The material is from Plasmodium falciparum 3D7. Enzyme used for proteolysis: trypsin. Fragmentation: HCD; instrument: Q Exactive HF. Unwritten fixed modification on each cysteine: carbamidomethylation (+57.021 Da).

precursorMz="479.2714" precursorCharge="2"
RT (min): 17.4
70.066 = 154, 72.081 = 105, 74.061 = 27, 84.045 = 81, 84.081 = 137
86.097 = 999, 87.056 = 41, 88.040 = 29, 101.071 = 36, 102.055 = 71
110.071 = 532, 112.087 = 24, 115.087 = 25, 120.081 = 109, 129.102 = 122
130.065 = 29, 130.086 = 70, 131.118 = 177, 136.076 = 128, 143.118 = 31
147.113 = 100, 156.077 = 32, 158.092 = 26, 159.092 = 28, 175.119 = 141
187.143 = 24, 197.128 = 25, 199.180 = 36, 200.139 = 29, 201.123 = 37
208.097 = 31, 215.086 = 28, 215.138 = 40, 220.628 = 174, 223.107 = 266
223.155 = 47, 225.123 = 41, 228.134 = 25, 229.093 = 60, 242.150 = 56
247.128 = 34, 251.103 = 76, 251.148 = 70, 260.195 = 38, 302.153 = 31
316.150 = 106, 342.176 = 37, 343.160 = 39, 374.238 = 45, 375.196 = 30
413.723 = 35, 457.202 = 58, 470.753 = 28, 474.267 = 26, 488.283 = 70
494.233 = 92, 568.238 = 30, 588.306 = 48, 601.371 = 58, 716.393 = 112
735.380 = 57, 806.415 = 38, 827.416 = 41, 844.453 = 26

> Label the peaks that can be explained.
y1 +K: 147.113
y2 +I: 260.195
y3 +N: 374.238
y4 +N: 488.283
y5 +I: 601.371
y6 +D: 716.393
y7 +Q: 844.453
b2 +LQ: 242.150
y1-H2O: 129.102
y1-NH3: 130.086
y7-H2O 2+: 413.723
b2-NH3: 225.123
INN internal: 342.176
DIN internal: 343.160
DINN internal: 457.202
immonium Q-NH3: 84.045
immonium K-NH3: 84.081
immonium L/I: 86.097
immonium N: 87.056
immonium D: 88.040
immonium Q: 101.071

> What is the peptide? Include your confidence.
LQDINNIK - 0.99

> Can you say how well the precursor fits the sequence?
Against the calculated m/z of 479.2718, the error is -0.9 ppm.

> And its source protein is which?
Uncharacterized protein (PF3D7_1349500, A0A5K1K9F8), residues 2303 to 2310; it is shared, with other genes numbering 1.

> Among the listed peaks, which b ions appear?
b2.